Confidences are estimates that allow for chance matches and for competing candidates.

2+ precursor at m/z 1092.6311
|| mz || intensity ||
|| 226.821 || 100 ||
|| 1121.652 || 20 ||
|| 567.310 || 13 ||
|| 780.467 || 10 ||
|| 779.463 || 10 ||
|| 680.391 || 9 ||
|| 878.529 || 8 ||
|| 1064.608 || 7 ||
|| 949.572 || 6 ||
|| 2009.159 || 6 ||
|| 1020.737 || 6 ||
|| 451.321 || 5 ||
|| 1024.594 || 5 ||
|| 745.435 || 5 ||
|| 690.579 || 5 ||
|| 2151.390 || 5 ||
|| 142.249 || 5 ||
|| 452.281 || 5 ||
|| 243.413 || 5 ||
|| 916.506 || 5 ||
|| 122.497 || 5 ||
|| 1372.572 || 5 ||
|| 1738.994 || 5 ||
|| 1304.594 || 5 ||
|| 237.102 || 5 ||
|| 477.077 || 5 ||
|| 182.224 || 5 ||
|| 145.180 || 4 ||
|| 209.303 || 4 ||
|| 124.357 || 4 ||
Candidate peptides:
1. (+304.21)-FDIVVANPPFSLEK(+304.21) (prob. 0.99)
Mods: a TMTpro tag on the N-terminus and a TMTpro tag on K14
Molecular formula: C91[13C]14H164N18[15N]4O27
Theoretical neutral mass: 2183.2487 Da
Precursor mass error: -0.5 ppm
Bond coverage: 10 of 13
Source protein: site-specific DNA-methyltransferase (adenine-specific) (hsdM, Q6MH61)
Organism: Bdellovibrio bacteriovorus
Residues the ladder does not order: P9-F10, S11-E13
Peak annotations:
451.321,y1
452.281,b1
567.310,b2
680.391,b3
779.463,b4
780.467,y4
878.529,b5
949.572,b6
1024.594,y6
1121.652,y7

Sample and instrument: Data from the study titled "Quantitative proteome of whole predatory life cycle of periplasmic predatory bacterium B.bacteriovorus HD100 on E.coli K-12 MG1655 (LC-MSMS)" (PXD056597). The sample analysed here came from Bdellovibrio bacteriovorus HD100. The sample: strain: HD100 and K-12 MG1655; material: cell pellet; genotype: wild type; medium: Ca/HEPES buffer. The proteins were cleaved with trypsin. Which instrument? Orbitrap Fusion Lumos.